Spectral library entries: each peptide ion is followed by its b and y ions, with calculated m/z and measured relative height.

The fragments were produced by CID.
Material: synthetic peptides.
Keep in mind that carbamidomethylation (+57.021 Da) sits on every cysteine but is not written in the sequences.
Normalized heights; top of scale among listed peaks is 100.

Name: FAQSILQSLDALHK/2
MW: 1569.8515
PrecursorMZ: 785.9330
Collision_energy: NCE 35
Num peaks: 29
284.172 7 y2
347.171 9 b3
392.222 1 y7 2+
397.256 6 y3
434.203 5 b4
456.251 2 y8 2+
468.293 23 y4
547.287 9 b5
569.335 1 y10 2+
583.320 24 y5
612.851 2 y11 2+
660.372 10 b6
676.880 28 y12 2+
696.404 11 y6
712.399 14 y13 2+
712.880 14 b13 2+
788.430 1 b7
875.462 6 b8
911.495 39 y8
988.546 5 b9
1024.579 100 y9
1103.573 14 b10
1137.663 11 y10
1174.610 2 b11
1224.695 22 y11
1287.694 5 b12
1352.753 1 y12
1423.790 2 y13
1424.753 12 b13

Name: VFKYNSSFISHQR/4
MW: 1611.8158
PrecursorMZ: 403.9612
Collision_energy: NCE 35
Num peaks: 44
147.417 6 y3 3+
152.092 1 y2 2+
175.119 14 y1
176.428 3 y4 3+
188.123 1 b3 2+
214.122 1 y5 3+
220.622 13 y3 2+
247.144 21 b2
263.145 4 y6 3+
264.138 13 y4 2+
292.156 5 y7 3+
303.178 19 y2
320.680 24 y5 2+
321.167 24 y8 3+
326.676 7 b5 2+
359.181 6 y9 3+
370.192 9 b6 2+
375.239 16 b3
394.214 70 y6 2+
413.535 4 y10 3+
413.708 4 b7 2+
437.556 36 b11 3+
437.730 36 y7 2+
440.236 17 y3
480.242 16 b12 3+
481.246 25 y8 2+
487.243 8 b8 2+
527.268 41 y4
538.268 17 y9 2+
538.302 17 b4
543.785 1 b9 2+
587.301 2 b10 2+
619.799 100 y10 2+
640.353 10 y5
652.345 5 b5
683.847 3 y11 2+
739.377 2 b6
757.381 1 y12 2+
787.421 2 y6
826.409 1 b7
874.453 6 y7
961.485 1 y8
973.478 1 b8
1075.528 1 y9

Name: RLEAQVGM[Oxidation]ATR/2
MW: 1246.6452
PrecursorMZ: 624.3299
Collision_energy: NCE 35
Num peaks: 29
175.119 3 y1
270.192 18 b2
276.134 8 y5 2+
276.167 8 y2
325.668 1 y6 2+
347.204 13 y3
349.203 4 b6 2+
377.714 7 b7 2+
389.697 1 y7 2+
399.235 100 b3
425.216 1 y8 2+
451.232 11 b8 2+
470.272 21 b4
489.737 1 y9 2+
494.239 18 y4
537.274 13 b10 2+
546.279 2 y10 2+
551.261 24 y5
598.331 55 b5
650.329 6 y6
697.399 64 b6
754.421 24 b7
778.388 31 y7
849.425 78 y8
901.456 27 b8
972.493 32 b9
978.467 17 y9
1073.541 49 b10
1091.551 44 y10

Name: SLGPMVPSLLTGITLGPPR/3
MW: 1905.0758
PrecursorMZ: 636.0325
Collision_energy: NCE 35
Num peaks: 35
185.116 1 y3 2+
201.123 12 b2
258.145 6 b3
270.169 1 y5 2+
272.172 3 y2
355.198 3 b4
369.224 12 y3
377.235 2 y7 2+
426.246 33 y4
456.269 7 y9 2+
486.238 6 b5
539.330 20 y5
569.353 68 y11 2+
585.307 58 b6
640.378 2 y6
661.396 100 y13 2+
682.359 10 b7
710.930 21 y14 2+
753.462 16 y7
769.391 15 b8
776.450 10 y15 2+
810.483 10 y8
824.976 25 y16 2+
853.487 94 y17 2+
882.475 8 b9
910.029 3 y18 2+
911.531 7 y9
995.559 7 b10
1024.615 2 y10
1096.607 5 b11
1137.699 1 y11
1153.629 1 b12
1224.731 1 y12
1266.713 1 b13
1321.784 1 y13

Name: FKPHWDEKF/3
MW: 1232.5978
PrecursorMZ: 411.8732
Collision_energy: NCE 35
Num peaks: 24
166.086 21 y1
187.115 1 b3 2+
212.116 1 y3 2+
255.645 4 b4 2+
276.171 14 b2
294.181 3 y2
348.684 5 b5 2+
362.669 12 y5 2+
373.223 3 b3
406.198 36 b6 2+
423.224 7 y3
431.198 4 y6 2+
470.719 8 b7 2+
479.725 100 y7 2+
510.282 13 b4
534.767 13 b8 2+
538.251 7 y4
543.772 18 y8 2+
696.362 1 b5
724.330 9 y5
811.389 3 b6
861.389 1 y6
940.431 1 b7
958.442 1 y7